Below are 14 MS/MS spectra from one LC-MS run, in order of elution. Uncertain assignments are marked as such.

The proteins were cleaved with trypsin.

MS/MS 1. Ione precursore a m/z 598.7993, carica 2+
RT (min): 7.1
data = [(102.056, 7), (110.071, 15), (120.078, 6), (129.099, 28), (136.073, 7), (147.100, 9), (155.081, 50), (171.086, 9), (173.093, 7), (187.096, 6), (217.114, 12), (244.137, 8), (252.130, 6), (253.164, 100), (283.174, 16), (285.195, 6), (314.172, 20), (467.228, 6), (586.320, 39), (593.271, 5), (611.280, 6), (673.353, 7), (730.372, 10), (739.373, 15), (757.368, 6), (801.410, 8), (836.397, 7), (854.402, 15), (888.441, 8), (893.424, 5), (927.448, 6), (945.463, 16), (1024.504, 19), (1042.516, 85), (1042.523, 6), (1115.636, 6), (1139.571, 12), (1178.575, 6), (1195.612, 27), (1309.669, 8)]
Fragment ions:
- 586.320: y6
- 673.353: y7 +S
- 730.372: y8 +G
- 801.410: y9 +A
- 888.441: y10 +S
- 945.463: y11 +G
- 1042.516: y12 +P
- 1139.571: y13 +P
- 155.081: b2 +GP
- 467.228: b6
- 611.280: b8 +GS
- 927.448: y11-H2O
- 1024.504: y12-H2O
- 593.271: b8-H2O
- 283.174: internal-PGK
Candidate: GPPGSAGSPGKDGL [0.99]
Residues the ladder does not order: P9-L14

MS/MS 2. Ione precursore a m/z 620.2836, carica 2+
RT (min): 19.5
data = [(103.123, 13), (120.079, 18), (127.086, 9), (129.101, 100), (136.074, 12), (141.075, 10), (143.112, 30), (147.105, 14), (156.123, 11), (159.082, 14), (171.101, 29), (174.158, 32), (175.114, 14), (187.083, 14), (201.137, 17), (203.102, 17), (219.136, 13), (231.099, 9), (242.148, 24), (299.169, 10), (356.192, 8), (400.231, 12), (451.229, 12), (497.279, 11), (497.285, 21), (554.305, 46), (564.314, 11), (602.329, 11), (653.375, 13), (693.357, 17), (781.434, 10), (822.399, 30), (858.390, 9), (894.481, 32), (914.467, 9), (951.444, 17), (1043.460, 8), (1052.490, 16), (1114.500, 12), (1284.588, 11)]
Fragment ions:
- 451.229: y3 +FER
- 564.314: y4 +I
- 693.357: y5 +E
- 822.399: y6 +E
- 951.444: y7 +E
- 1052.490: y8 +T
- 120.079: imm F
Candidate: GETEEEIFER as its M+1 isotope [0.99]
Residues the ladder does not order: G1-E2, F8-R10

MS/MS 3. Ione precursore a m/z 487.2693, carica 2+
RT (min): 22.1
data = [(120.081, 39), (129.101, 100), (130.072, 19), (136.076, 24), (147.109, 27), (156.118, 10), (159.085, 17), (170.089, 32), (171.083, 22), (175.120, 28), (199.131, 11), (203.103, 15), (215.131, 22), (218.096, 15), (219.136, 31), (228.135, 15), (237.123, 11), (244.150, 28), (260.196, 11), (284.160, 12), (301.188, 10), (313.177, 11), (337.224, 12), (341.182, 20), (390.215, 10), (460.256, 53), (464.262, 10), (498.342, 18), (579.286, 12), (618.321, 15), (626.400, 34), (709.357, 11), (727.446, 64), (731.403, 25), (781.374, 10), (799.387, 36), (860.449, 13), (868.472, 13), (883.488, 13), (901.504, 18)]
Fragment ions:
- 175.120: y1 +R
- 498.342: y4 +PLL
- 626.400: y6 +GA
- 727.446: y7 +T
- 218.096: a2
Candidate: NMTGAPLLR as its M+1 isotope [0.90]; alternatively IEISELNR [0.05]
The fragments do not clearly separate these candidates.
Residues the ladder does not order: N1-M2, G4-A5, P6-L8

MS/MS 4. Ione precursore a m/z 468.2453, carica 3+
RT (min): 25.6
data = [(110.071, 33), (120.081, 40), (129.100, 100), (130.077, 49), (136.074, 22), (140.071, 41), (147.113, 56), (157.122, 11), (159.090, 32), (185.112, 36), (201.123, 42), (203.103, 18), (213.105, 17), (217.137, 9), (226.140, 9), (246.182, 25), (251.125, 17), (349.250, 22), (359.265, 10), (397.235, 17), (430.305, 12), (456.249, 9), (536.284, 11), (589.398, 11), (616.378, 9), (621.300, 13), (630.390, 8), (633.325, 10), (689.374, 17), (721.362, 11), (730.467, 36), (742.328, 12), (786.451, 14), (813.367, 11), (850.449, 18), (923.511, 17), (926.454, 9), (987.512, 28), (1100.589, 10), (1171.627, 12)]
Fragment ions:
- 147.113: y1 +K
- 246.182: y2 +V
- 359.265: y3 +I
- 430.305: y4 +A
- 616.378: y5 +W
- 850.449: y7 +SM[Oxidation]
- 987.512: y8 +H
- 1100.589: y9 +L
- 1171.627: y10 +A
- 129.100: y1-H2O
- 786.451: y7-CH4SO
- 923.511: y8-CH4SO
- 621.300: b6-H2O
- 203.103: a2
- 110.071: imm H
- 159.090: imm W
Candidate: ETALHSM[Oxidation]WAIVK as its M+1 isotope [0.98]
Residues the ladder does not order: E1-T2, S6-M7

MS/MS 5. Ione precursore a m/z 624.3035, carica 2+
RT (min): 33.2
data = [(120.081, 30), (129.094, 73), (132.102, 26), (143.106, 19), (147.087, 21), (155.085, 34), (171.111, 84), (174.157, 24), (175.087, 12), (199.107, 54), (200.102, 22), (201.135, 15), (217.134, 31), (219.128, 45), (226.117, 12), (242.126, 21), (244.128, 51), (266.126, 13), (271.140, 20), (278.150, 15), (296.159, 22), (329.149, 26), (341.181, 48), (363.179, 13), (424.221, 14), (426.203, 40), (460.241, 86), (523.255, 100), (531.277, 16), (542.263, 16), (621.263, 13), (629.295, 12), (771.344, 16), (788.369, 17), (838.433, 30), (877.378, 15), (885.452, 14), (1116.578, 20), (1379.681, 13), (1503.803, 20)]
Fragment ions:
- 132.102: y1 +L
- 460.241: y5
- 531.277: y6 +A
- 200.102: b3 +GAA
- 271.140: b4 +A
- 788.369: b9
- 771.344: b9-NH3
- 120.081: imm F
Candidate: GAAAANFNAPGSSL [0.90]
Residues the ladder does not order: G1-A3, A5-N8, P10-S13

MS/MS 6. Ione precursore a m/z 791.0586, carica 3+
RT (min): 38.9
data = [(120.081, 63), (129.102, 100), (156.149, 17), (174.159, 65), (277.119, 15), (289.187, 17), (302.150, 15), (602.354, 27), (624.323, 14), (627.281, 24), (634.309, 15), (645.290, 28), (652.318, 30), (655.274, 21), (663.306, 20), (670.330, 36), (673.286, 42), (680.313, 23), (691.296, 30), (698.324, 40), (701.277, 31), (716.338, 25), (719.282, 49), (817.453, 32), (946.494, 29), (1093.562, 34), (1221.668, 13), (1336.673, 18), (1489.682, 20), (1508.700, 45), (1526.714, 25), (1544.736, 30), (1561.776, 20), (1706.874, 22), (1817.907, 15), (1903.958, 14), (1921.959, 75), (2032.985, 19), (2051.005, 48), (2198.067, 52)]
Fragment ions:
- 817.453: y8
- 946.494: y9 +E
- 1093.562: y10 +F
- 1221.668: y11 +K
- 1336.673: y12 +D
- 1706.874: y15 +EQL
- 1921.959: y17 +SQ
- 2051.005: y18 +E
- 2198.067: y19 +F
- 1817.907: y16-NH3
- 1903.958: y17-H2O
- 2032.985: y18-H2O
- 302.150: b3-H2O
- 120.081: imm F
Candidate: ATFESQEQLDKFESQGLTGVR as its M+1 isotope [0.99]
Residues the ladder does not order: A1-T2, S5-Q6, E7-L9, S14-R21

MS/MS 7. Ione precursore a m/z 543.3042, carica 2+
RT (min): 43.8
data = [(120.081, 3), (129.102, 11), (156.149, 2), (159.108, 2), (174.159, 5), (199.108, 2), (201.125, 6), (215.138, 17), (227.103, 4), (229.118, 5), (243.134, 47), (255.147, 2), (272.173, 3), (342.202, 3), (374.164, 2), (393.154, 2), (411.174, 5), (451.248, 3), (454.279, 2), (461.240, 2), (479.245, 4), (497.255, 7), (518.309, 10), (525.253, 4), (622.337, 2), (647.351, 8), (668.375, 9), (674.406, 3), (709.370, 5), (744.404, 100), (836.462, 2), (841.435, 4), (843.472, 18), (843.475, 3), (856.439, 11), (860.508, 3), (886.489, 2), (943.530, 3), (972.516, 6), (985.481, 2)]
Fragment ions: no ion series assigned
Candidate: unknown

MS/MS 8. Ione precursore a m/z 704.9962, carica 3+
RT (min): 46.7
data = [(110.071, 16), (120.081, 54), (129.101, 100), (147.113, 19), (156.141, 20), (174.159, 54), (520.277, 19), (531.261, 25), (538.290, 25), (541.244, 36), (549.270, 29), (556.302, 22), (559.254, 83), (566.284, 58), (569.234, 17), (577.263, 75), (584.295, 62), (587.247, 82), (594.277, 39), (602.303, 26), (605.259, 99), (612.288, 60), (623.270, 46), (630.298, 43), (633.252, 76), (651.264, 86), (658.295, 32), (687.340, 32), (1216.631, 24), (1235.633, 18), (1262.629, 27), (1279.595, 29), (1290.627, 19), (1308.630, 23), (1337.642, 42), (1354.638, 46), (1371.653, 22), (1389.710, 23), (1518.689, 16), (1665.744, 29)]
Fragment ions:
- 147.113: y1 +K
- 1518.689: y13
- 1665.744: y14 +F
- 129.101: y1-H2O
- 110.071: imm H
- 120.081: imm F
Candidate: QGFLFVDGHDFTQEEVDK as its M+2 isotope [0.50]

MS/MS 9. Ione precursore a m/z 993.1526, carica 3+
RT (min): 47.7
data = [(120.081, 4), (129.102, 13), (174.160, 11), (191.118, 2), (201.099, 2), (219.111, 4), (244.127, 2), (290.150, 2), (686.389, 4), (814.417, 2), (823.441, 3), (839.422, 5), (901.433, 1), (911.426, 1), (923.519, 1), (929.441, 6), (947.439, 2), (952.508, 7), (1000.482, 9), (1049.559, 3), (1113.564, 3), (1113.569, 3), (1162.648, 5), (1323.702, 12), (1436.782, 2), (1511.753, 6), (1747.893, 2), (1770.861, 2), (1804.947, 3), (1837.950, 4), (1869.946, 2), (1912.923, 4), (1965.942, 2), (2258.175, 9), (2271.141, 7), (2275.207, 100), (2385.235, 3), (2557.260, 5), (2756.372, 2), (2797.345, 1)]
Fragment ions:
- 686.389: y6
- 823.441: y7 +H
- 1511.753: y13
- 1770.861: y15 +MK
- 1869.946: y16 +V
- 2271.141: y21
- 2756.372: y26
- 219.111: b2 +FA
- 290.150: b3 +A
- 129.102: y1-H2O
- 201.099: b2-H2O
- 191.118: a2
- 120.081: imm F
Candidate: FAAEGDIGSGSIVMKPFTDLDHPQNSIK as its M+3 isotope [0.90]
Residues the ladder does not order: F1-A2, E4-I7, G8-I12, M14-K15, P16-D21, P23-K28

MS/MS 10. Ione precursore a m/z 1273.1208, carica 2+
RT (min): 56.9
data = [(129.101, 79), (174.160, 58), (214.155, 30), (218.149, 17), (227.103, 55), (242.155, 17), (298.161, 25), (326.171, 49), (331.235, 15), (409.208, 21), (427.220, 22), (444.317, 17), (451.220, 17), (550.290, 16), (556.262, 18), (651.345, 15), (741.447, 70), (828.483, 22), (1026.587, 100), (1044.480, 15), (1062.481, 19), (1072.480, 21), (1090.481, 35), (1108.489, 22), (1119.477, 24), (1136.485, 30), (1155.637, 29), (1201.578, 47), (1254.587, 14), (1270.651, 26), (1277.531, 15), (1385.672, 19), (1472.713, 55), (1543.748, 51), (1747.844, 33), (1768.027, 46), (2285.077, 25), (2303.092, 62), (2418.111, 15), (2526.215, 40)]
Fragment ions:
- 218.149: y2 +AK
- 331.235: y3 +L
- 444.317: y4 +L
- 741.447: y7 +PAE
- 828.483: y8 +S
- 1026.587: y10 +PT
- 1155.637: y11 +E
- 1270.651: y12 +D
- 1385.672: y13 +D
- 1472.713: y14 +S
- 1543.748: y15 +A
- 1747.844: y17 +GF
- 2303.092: y22
- 129.101: y1-H2O
- 2285.077: y22-H2O
- 451.220: b4-NH3
- 550.290: b5-NH3
- 214.155: a2
- 227.103: internal-PE
- 326.171: internal-PEV
- 427.220: internal-PEVT
- 556.262: internal-PEVTE
Candidate: QLPEVTEGFASDDEPTSPAELLAK as its M+1 isotope [0.98]
Residues the ladder does not order: Q1-L2, P3-E7, G8-F9, P15-T16, P18-E20, A23-K24

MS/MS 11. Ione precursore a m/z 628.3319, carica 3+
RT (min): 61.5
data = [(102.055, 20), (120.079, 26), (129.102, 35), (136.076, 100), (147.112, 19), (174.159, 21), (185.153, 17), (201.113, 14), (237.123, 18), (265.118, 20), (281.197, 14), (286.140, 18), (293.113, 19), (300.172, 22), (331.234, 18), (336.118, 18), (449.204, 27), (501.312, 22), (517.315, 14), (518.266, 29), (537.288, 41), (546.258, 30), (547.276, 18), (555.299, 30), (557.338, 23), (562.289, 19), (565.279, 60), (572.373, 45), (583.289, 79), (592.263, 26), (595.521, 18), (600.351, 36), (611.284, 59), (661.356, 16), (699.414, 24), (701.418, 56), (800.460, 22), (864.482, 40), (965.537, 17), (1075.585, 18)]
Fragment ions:
- 147.112: y1 +K
- 331.234: y3 +AL
- 572.373: y6 +AAV
- 701.418: y7 +E
- 864.482: y8 +Y
- 965.537: y9 +T
- 286.140: b3 +IGD
- 449.204: b4 +Y
- 562.289: b5 +L
- 661.356: b6 +V
- 129.102: y1-H2O
- 1075.585: y11-H2O
- 336.118: internal-GDY
- 102.055: imm E
- 136.076: imm Y
Candidate: IGDYLVEGATYEAAVALK [0.99]
Residues the ladder does not order: I1-D3, E7-A9, A13-V15, A16-L17

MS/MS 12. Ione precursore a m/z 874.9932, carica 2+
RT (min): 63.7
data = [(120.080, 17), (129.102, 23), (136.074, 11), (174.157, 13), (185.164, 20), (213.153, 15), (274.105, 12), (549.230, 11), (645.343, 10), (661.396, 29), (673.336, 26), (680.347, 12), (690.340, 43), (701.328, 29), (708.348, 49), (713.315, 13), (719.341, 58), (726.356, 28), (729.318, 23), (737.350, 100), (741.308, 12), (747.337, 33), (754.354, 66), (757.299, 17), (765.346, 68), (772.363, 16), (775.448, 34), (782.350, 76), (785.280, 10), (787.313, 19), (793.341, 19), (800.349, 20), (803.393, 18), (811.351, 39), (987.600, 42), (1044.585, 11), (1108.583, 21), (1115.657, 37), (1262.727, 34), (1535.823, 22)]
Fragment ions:
- 775.448: y6
- 987.600: y8 +IV
- 1115.657: y9 +Q
- 1262.727: y10 +F
- 1535.823: y13 +SGE
- 185.164: a2
- 274.105: internal-SGE
- 120.080: imm F
- 136.074: imm Y
Candidate: VLSGEFQIVNPYLLR as its M+1 isotope [0.90]
Residues the ladder does not order: V1-L2, S3-E5, I8-V9, N10-R15

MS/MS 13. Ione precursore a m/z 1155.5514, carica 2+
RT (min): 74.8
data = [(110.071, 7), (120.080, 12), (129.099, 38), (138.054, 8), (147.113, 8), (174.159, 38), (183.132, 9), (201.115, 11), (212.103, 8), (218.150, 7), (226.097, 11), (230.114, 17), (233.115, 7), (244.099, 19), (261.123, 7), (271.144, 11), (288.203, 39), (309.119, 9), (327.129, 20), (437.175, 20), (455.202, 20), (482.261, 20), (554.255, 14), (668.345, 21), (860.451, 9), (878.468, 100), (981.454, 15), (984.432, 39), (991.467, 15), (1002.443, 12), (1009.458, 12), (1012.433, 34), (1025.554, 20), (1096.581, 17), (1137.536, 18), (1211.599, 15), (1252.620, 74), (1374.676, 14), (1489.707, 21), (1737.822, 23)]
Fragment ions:
- 147.113: y1 +K
- 218.150: y2 +A
- 482.261: y4 +TY
- 668.345: y5 +W
- 878.468: y7 +PL
- 1025.554: y8 +F
- 1096.581: y9 +A
- 1211.599: y10 +D
- 1374.676: y11 +Y
- 1489.707: y12 +D
- 1737.822: y14 +TF
- 860.451: y7-H2O
- 327.129: b3-H2O
- 554.255: b5-H2O
- 120.080: imm F
Candidate: ENTQVTFDYDAFPLWTYAK as its M+1 isotope [0.90]
Residues the ladder does not order: E1-V5, T6-F7, P13-L14, T16-Y17

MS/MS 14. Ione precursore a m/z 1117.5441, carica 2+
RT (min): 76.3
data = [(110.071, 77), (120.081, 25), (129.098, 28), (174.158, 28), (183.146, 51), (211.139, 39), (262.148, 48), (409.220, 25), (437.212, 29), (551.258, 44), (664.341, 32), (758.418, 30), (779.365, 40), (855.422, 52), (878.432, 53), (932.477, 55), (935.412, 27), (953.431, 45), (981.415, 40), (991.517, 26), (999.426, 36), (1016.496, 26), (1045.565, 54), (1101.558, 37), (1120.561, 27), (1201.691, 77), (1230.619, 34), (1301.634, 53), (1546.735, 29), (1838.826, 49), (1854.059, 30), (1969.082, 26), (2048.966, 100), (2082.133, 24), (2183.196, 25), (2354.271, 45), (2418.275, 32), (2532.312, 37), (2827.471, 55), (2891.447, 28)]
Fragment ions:
- 855.422: y7
- 1101.558: y9 +FV
- 1301.634: y11 +AE
- 1546.735: y13 +NM
- 1838.826: y15 +YE
- 2048.966: y17 +PI
- 437.212: internal-VHEA
- 110.071: imm H
- 120.081: imm F
Candidate: LAPIYENMAEFVHEAEELK as its M+1 isotope [0.90]
Residues the ladder does not order: L1-A2, P3-I4, Y5-E6, N7-M8, A9-E10, F11-V12, H13-K19